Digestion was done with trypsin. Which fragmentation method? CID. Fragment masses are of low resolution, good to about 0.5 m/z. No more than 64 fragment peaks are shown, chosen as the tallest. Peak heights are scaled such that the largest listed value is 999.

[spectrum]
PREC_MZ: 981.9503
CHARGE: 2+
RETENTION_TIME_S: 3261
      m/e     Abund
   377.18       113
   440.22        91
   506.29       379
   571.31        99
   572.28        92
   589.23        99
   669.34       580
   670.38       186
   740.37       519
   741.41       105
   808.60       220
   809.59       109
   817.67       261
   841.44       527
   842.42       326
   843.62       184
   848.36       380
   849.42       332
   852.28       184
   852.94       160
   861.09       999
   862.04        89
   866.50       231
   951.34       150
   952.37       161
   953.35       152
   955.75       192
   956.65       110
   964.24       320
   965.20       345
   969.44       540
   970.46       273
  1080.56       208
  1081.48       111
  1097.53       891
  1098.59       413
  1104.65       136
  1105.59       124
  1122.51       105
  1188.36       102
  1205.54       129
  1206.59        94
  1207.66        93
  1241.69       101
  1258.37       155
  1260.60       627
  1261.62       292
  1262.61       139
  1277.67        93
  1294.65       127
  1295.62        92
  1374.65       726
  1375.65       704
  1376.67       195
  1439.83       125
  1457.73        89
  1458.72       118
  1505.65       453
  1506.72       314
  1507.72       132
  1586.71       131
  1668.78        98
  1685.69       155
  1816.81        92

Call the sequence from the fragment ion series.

Precursor record: m/z 981.9503 | charge 2+ | neutral mass 1961.886 Da.

y series | from C-terminus | start H2O + H+ (19.018):
y? 377.18: +358.16 = a gap that this step does not resolve
y? 506.29: +129.11 = E
y? 669.34: +163.05 = Y
y? 740.37: +71.03 = A
y? 841.44: +101.07 = T
y? 969.44: +128.00 = K/Q
y? 1097.53: +128.09 = K/Q
y? 1260.60: +163.07 = Y
y? 1374.65: +114.05 = N
y? 1505.65: +131.00 = M
Delta (MH+ - last y): 457.24 = a gap that this step does not resolve

With a proton (1.007) as the starting point, the b ladder from the N-terminus reads:
b? 589.23: +588.22 = a gap that this step does not resolve
b? 866.50: +277.27 = a mass that would fit N + Y
b? 1122.51: +256.01 = a mass that would fit K/Q + K/Q
b? 1294.65: +172.14 = a mass that would fit A + T, or D + G
b? 1457.73: +163.08 = Y
b? 1586.71: +128.98 = E
b? 1685.69: +98.98 = V
b? 1816.81: +131.12 = M
Gap between the last b ion and the whole peptide (MH+, less water): 128.07 = K/Q

Result: [457.24 Da]MNY(K/Q)(K/Q)TAYEVM(K/Q), incomplete where a mass is shown.

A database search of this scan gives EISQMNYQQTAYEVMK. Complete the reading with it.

457.24: EISQ, 457.217 by calculation
The peptide's calculated mass is 1961.886 Da.

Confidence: almost certain, 99%
Fragment matches: y_14(2+) (861.09), y_9 (1097.53), y_11 (1374.65), y_11 isotope (1375.65), y_10 (1260.60), y_5 (669.34), y_8 (969.44), y_7 (841.44), y_6 (740.37), y_12 (1505.65), y_9 isotope (1098.59), b_7-H2O (848.36), y_4 (506.29), y_7 isotope (842.42), y_12 isotope (1506.72), y_10 isotope (1261.62), y_8 isotope (970.46), y_13(2+) (817.67), b_7 (866.50), y_9-NH3 (1080.56), y_5 isotope (670.38), y_8-NH3 (952.37), b_14 (1685.69), b_13 (1586.71), b_10-H2O (1205.54), b_11 (1294.65), y_3 (377.18), y_9-NH3 isotope (1081.48), y_6 isotope (741.41), b_9 (1122.51), b_5 (589.23), b_5-H2O (571.31), b_14-NH3 (1668.78), b_10-H2O isotope (1206.59), b_15 (1816.81), b_11 isotope (1295.62), b_4-H2O (440.22), b_12 (1457.73)